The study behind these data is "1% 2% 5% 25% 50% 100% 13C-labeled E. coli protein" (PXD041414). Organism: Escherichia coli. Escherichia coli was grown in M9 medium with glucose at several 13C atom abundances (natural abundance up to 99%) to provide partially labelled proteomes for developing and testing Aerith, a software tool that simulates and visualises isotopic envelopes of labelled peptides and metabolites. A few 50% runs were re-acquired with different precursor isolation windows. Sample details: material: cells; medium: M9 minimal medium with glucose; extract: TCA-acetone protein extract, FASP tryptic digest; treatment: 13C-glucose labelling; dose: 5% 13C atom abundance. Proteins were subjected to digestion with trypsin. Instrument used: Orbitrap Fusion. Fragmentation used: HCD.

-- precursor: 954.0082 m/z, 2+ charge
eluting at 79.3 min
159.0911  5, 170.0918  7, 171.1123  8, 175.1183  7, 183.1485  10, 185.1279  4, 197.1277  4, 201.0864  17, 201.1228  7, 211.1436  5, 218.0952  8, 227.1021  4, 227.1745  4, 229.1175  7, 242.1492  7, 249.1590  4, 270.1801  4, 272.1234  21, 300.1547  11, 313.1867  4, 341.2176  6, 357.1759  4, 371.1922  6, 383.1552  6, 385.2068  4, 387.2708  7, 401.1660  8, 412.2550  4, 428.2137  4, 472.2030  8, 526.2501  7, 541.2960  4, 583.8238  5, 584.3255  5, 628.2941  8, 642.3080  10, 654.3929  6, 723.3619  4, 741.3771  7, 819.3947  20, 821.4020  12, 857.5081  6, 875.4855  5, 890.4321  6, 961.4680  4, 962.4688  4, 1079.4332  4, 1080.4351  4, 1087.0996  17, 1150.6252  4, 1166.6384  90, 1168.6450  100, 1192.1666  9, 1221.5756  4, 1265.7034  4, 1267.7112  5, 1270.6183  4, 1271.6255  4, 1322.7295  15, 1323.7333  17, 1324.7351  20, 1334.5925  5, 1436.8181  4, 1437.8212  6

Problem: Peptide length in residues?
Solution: Residues: 18.

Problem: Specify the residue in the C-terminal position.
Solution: Arginine (R)

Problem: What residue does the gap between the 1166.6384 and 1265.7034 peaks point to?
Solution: It works out to 99.0650, which fits valine (V) (residue mass 99.0684).

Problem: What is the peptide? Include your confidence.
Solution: AEAEALGVPPDLIEDVLR - very strong

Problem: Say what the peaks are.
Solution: 175.1183 is y1; 387.2708 is y3; 857.5081 is y7; 1166.6384 is y10; 583.8238 is y10++; 1265.7034 is y11; 1322.7295 is y12; 201.0864 is b2; 272.1234 is b3; 401.1660 is b4; 472.2030 is b5; 642.3080 is b7; 741.3771 is b8; 383.1552 is b4-H2O; 723.3619 is b8-H2O; 242.1492 is internal-ALG; 270.1801 is internal-LGV; 341.2176 is internal-ALGV; 371.1922 is internal-EALG; 385.2068 is internal-AEAL; 584.3255 is y10++ 13C; 1323.7333 is y12 13C; 1324.7351 is y12 13C2

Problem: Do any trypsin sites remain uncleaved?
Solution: The peptide contains none.

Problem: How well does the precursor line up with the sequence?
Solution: Calculated m/z 954.0097 implies an error of -1.5 ppm.

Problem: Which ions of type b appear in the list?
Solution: b2, b3, b4, b5, b7 and b8.

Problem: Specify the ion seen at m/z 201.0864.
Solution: Peak at m/z 201.0864, assigned b2: the first 2 residues (AE), charge 1+.